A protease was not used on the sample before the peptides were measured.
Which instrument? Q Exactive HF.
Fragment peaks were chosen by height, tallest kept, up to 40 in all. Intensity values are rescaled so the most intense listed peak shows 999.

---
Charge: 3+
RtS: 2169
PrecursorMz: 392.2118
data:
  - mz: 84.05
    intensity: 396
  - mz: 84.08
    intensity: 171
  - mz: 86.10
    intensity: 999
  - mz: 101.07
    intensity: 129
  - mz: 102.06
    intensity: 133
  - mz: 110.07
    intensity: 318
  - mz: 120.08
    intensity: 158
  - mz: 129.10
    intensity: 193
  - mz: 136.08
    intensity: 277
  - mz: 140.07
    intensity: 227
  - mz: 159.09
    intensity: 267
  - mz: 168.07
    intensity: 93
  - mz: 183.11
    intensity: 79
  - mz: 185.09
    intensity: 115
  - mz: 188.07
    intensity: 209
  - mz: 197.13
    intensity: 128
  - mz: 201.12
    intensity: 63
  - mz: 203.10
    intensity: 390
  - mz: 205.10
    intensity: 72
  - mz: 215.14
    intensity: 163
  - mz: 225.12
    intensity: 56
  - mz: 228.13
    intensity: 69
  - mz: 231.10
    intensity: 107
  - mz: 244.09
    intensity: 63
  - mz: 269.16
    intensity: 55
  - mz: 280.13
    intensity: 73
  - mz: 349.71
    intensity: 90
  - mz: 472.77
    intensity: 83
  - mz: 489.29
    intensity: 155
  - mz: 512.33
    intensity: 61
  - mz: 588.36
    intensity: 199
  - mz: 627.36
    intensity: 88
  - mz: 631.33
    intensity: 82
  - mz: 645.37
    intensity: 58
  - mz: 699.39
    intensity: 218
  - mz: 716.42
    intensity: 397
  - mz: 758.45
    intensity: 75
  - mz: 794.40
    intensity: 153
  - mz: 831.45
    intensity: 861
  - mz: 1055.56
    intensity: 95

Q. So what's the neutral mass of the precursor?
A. It comes to 1173.614 Da, via (m/z − 1.00728) × 3.

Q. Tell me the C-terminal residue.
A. Tryptophan, written W.

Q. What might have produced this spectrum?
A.
1. TELDQVRKW: 99%

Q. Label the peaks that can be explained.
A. {"immonium E-18": 84.05, "immonium K-17": 84.08, "immonium L/I": 86.10, "immonium Q": 101.07, "immonium E": 102.06, "immonium W": 159.09, "a2": 203.10, "y1": 205.10, "QV internal": 228.13, "b2": 231.10, "DQ internal": 244.09, "y7(2+)": 472.77, "y3": 489.29, "QVRK internal": 512.33, "y4": 588.36, "y5-17": 699.39, "y5": 716.42, "y6": 831.45, "y8-18": 1055.56}

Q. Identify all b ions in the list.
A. b2.

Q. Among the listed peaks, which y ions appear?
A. y1, y3, y4, y5, y6 and y7.

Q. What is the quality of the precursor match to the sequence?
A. The mass error is -0.6 ppm, as the calculated m/z is 392.2120.

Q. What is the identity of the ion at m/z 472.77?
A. The peak at m/z 472.77 belongs to y7(2+), i.e. the last 7 residues (LDQVRKW), charge 2+.